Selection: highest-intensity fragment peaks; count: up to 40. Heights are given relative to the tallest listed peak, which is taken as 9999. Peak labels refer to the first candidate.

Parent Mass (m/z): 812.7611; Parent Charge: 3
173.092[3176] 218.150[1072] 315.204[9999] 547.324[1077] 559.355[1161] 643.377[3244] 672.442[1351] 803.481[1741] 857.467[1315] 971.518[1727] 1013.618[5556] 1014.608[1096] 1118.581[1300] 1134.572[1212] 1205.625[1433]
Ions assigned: 218.150: y2 +AK | 315.204: y3 +P | 643.377: y6 +TQV | 857.467: y8 +DV | 971.518: y9 +N | 1118.581: y10 +F | 1134.572: b10 | 1205.625: b11 +A
Top candidate: ASEEELKTFVALFNDVTQVPAK
Assignment confidence: 90%
Also possible: none in contention
Formula: C110H174N26O36 | Monoisotopic mass: 2435.2584 Da | Error: +1.3 ppm | Matched intensity: 58% | Backbone bonds with an ion: 8 of 21 | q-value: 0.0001 | Organism: Caenorhabditis elegans

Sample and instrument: Derived from Caenorhabditis elegans. Recorded for this sample: material: whole animals, neuronal proteins labelled by TurboID; genotype: pkc-1(nj3) loss of function; pan-neuronal TurboID; time: young adult; extract: streptavidin-enriched proteins, total peptides. Peptides were generated by digestion with trypsin. Fragmentation was carried out by HCD, with Q Exactive HF as the instrument.